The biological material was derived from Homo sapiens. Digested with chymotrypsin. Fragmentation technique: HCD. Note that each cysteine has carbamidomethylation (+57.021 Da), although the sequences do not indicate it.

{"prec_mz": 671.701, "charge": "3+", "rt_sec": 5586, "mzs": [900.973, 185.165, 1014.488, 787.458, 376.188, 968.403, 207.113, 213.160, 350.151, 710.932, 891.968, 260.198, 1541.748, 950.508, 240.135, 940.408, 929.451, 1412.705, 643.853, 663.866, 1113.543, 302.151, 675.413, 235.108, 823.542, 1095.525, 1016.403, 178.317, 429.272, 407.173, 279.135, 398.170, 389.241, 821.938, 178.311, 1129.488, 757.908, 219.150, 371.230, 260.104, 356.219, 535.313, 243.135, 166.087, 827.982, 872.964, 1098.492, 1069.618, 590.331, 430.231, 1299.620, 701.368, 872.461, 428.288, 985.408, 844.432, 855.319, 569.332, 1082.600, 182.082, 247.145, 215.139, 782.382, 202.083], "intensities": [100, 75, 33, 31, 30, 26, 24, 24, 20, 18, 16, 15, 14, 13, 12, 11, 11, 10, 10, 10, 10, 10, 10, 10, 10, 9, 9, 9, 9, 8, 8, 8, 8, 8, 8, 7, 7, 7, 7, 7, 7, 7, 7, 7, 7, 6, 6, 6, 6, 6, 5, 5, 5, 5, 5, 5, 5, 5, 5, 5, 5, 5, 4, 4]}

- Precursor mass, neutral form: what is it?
  The value is 2012.081 Da, the product of (m/z − 1.00728) and 3.

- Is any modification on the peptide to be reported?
  None to report.

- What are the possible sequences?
  LVGTQIDLRDDPSTIEKL (high, 99%)

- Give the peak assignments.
  260.20 = y2 | 389.24 = y3 | 787.46 = y7 | 643.85 = y11^2 | 701.37 = y12^2 | 757.91 = y13^2 | 821.94 = y14^2 | 872.46 = y15^2 | 900.97 = y16^2 | 950.51 = y17^2 | 213.16 = b2 | 371.23 = b4 | 891.97 = y16-18^2 | 185.17 = a2 | 215.14 = int(TI) | 243.14 = int(IE) | 872.96 = y15^2 M+1

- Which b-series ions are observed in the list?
  b2 and b4.

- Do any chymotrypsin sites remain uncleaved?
  Count: 2. Location: after L1 and L8.